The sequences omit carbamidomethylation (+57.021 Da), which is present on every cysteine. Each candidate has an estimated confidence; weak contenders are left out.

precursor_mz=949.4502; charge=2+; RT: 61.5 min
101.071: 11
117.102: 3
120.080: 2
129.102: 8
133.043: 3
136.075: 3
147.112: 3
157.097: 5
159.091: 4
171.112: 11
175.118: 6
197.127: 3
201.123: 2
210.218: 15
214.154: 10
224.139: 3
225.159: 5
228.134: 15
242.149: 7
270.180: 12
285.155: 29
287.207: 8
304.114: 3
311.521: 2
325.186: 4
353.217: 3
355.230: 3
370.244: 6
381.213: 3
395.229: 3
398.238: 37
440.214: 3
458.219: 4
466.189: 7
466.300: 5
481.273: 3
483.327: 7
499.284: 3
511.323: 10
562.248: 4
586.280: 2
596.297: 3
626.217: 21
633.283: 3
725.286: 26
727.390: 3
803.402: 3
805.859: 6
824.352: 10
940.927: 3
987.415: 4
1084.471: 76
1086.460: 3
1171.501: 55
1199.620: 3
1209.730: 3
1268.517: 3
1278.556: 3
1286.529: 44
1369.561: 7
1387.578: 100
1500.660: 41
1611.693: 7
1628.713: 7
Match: IGVQITDSPYVVCCMR
Match probability: 99%
Theoretical neutral mass: 1896.8896 Da; Error: -2.0 ppm; Matched intensity: 85%; Bond coverage: 13 of 15; Source protein: phosphoenolpyruvate carboxykinase (GTP) (LOC116303070, A0A6P8IMW7); Residues: 178-193; Order taken from the database: I1-G2, C14-M15
Annotated peaks:
101.071: 11 [imm Q]
117.102: 3 [unassigned]
120.080: 2 [unassigned]
129.102: 8 [int GV-CO]
133.043: 3 [imm C(cam)]
136.075: 3 [imm Y]
147.112: 3 [unassigned]
157.097: 5 [int GV]
159.091: 4 [unassigned]
171.112: 11 [b2]
175.118: 6 [y1]
197.127: 3 [unassigned]
201.123: 2 [unassigned]
210.218: 15 [unassigned]
214.154: 10 [int QI-CO]
224.139: 3 [unassigned]
225.159: 5 [unassigned]
228.134: 15 [int VQ]
242.149: 7 [int QI]
270.180: 12 [b3]
285.155: 29 [int GVQ]
287.207: 8 [unassigned]
304.114: 3 [int TDS]
311.521: 2 [unassigned]
325.186: 4 [unassigned]
353.217: 3 [unassigned]
355.230: 3 [unassigned]
370.244: 6 [a4]
381.213: 3 [b4-NH3]
395.229: 3 [unassigned]
398.238: 37 [b4]
440.214: 3 [unassigned]
458.219: 4 [int QITD]
466.189: 7 [y3]
466.300: 5 [unassigned]
481.273: 3 [unassigned]
483.327: 7 [a5]
499.284: 3 [unassigned]
511.323: 10 [b5]
562.248: 4 [unassigned]
586.280: 2 [unassigned]
596.297: 3 [unassigned]
626.217: 21 [y4]
633.283: 3 [unassigned]
725.286: 26 [y5]
727.390: 3 [b7]
803.402: 3 [unassigned]
805.859: 6 [y13-H2O²⁺]
824.352: 10 [y6]
940.927: 3 [parent-NH3²⁺]
987.415: 4 [y7]
1084.471: 76 [y8]
1086.460: 3 [unassigned]
1171.501: 55 [y9]
1199.620: 3 [unassigned]
1209.730: 3 [unassigned]
1268.517: 3 [y10-H2O]
1278.556: 3 [unassigned]
1286.529: 44 [y10]
1369.561: 7 [y11-H2O]
1387.578: 100 [y11]
1500.660: 41 [y12]
1611.693: 7 [y13-NH3]
1628.713: 7 [y13]

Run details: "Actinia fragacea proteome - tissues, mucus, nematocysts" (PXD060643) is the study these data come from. Derived from Actinia fragacea. Sample details: material: nematocysts; extract: SDT buffer protein extract, trypsin digest. Digestion of the proteins employed trypsin. The instrument was Q Exactive HF.